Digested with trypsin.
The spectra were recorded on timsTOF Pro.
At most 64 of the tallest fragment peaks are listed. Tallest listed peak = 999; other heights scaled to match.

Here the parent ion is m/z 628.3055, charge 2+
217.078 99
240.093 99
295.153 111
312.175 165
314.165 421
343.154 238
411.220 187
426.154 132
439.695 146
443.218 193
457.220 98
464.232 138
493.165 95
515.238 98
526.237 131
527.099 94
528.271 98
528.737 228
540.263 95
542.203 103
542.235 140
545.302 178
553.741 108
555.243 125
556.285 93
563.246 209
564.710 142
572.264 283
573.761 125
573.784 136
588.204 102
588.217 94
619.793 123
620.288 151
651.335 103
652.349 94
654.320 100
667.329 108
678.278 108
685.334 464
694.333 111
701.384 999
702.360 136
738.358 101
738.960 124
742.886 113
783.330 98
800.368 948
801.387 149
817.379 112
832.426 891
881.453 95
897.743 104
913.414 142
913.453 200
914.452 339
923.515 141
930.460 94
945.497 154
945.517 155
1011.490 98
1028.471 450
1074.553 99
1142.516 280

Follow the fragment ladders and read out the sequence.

Precursor neutral mass is 1254.596 Da (m/z 628.3055, charge state 2+).

The y ions, taken from the C-terminus, build up from water plus a proton (19.018):
y2 312.175: +293.157 = a mass that would fit H + R
y3 443.218: +131.043 = M
y5 685.334: +242.116 = a mass that would fit E + L/I, or N + Q
y6 800.368: +115.034 = D
y7 913.453: +113.085 = L/I
y8 1028.471: +115.018 = D
y9 1142.516: +114.045 = N
From the final y ion to the whole peptide (MH+): 113.09 = L/I

So far the sequence reads LNDLD(242.116 Da)M(293.157 Da), with masses in place of the unread parts. Each L may be isoleucine.

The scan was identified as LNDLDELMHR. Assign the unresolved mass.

EL accounts for the 242.116 gap (calc. 242.127).
HR accounts for the 293.157 gap (calc. 293.160).
The peptide's calculated mass is 1254.603 Da.

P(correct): 0.99
Peak annotations:
295.153 → y2-NH3
312.175 → y2
343.154 → b3
443.218 → y3
457.220 → y7 2+
563.246 → y9-NH3 2+
619.793 → p-NH3 2+
667.329 → y5-H2O
685.334 → y5
783.330 → y6-NH3
800.368 → y6
913.453 → y7
1028.471 → y8
1142.516 → y9